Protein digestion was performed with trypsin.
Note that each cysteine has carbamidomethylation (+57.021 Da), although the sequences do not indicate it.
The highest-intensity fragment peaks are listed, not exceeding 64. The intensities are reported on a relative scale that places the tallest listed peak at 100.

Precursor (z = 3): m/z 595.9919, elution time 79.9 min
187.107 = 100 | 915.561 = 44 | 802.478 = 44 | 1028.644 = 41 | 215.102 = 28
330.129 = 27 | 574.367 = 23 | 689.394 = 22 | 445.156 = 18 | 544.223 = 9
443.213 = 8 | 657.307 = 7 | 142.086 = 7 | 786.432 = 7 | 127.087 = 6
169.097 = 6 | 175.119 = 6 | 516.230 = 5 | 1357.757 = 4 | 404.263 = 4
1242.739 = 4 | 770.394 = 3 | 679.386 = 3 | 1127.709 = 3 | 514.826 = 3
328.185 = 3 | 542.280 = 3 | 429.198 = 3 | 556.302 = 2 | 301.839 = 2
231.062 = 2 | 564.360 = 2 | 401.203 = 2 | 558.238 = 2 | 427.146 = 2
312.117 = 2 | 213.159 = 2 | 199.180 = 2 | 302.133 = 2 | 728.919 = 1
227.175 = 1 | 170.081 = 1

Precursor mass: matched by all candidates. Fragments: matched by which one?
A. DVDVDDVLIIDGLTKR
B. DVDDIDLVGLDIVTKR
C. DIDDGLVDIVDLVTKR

DVDVDDVLIIDGLTKR, option A. Count of matched b and y ions: 19 for A, 8 for B and 2 for C.

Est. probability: 99%
Ion assignments: y1+ (175.119) | a2+ (187.107) | LI-CO internal (199.180) | VL internal (213.159) | b2+ (215.102) | LI internal (227.175) | DD internal (231.062) | a3+ (302.133) | b3-H2O+ (312.117) | DVL internal (328.185) | b3+ (330.129) | a4+ (401.203) | y3+ (404.263) | b4+ (429.198) | DDVL internal (443.213) | DVDD internal (445.156) | y9++ (514.826) | a5+ (516.230) | b5+ (544.223) | y10++ (564.360) | y5+ (574.367) | y12++ (679.386) | y6+ (689.394) | y13++ (728.919) | y14++ (786.432) | y7+ (802.478) | y8+ (915.561) | y9+ (1028.644) | y10+ (1127.709) | y11+ (1242.739) | y12+ (1357.757)